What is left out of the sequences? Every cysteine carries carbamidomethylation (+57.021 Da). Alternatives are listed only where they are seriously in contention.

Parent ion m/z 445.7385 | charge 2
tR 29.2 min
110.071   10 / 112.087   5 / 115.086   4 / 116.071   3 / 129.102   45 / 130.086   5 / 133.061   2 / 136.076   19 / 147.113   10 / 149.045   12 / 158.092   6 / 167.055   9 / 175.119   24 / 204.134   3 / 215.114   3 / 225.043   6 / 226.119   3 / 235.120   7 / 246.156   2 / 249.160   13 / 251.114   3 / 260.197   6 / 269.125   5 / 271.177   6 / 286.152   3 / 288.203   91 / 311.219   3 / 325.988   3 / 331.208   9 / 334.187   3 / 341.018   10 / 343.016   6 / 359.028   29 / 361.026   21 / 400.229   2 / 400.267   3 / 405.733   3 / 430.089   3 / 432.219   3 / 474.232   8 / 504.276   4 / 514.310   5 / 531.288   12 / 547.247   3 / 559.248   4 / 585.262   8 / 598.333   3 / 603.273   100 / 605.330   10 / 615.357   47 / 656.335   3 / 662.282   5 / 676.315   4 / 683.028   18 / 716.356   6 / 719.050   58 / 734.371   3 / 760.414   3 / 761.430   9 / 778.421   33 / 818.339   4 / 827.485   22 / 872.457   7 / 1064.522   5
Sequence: ERTTDLR
Est. probability: 99%
Next best: none in contention
Elemental formula: C35H63N13O14
Matched intensity: 36%
Bond coverage: 5 of 6
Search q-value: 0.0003
Fragment annotation:
112.087 → imm. R-NH3
158.092 → y1-NH3
175.119 → y1
269.125 → b2-NH3
271.177 → y2-NH3
286.152 → b2
288.203 → y2
474.232 → int(RTTD)
504.276 → y4
585.262 → b5-H2O
603.273 → b5
605.330 → y5
716.356 → b6
761.430 → y6

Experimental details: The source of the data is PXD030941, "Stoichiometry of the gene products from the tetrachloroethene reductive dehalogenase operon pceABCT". Digestion protease: trypsin. Data were collected on Orbitrap Exploris 480.